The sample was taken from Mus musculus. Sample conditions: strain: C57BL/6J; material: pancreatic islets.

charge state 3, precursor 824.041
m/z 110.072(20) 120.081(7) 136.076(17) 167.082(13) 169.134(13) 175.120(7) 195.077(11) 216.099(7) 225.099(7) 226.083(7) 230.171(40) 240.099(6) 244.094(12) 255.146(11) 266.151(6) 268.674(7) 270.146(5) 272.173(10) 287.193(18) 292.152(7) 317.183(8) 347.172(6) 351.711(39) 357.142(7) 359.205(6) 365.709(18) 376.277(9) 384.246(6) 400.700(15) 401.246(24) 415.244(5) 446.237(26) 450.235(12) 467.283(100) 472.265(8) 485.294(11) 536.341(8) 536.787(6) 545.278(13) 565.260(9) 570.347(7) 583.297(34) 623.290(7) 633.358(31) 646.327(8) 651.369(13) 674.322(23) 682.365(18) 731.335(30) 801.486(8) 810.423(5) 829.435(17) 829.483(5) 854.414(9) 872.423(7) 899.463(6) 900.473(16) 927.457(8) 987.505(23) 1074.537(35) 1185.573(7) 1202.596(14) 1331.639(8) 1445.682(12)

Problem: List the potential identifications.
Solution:
  [TMT6plex]-GPT[Phospho]PS[Phospho]PVNEQSSAFVHSSPR, confident, 99%

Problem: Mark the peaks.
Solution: 175.120 = y1; 272.173 = y2; 359.205 = y3; 446.237 = y4; 583.297 = y5; 292.152 = y5++; 682.365 = y6; 829.435 = y7; 900.473 = y8; 987.505 = y9; 1074.537 = y10; 1202.596 = y11; 1331.639 = y12; 1445.682 = y13; 287.193 = b1; 384.246 = b2; 565.260 = b3; 255.146 = y2-NH3; 1185.573 = y11-NH3; 467.283 = b3-H3PO4; 731.335 = b5-H3PO4; 927.457 = b7-H3PO4; 216.099 = int(QS); 225.099 = int(HS); 226.083 = int(NE-H2O); 244.094 = int(NE); 110.072 = immonium H; 120.081 = immonium F; 230.171 = cleaved tag

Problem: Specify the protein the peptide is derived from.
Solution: Junctional cadherin 5-associated protein (Jcad, Q5DTX6), residues 482 to 501.

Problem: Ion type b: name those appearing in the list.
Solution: b1, b2 and b3.

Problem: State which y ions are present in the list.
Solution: y1, y2, y3, y4, y5, y6, y7, y8, y9, y10, y11, y12 and y13.

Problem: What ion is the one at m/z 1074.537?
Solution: m/z 1074.537 is due to y10, that is, the last 10 residues (SSAFVHSSPR), charge 1+.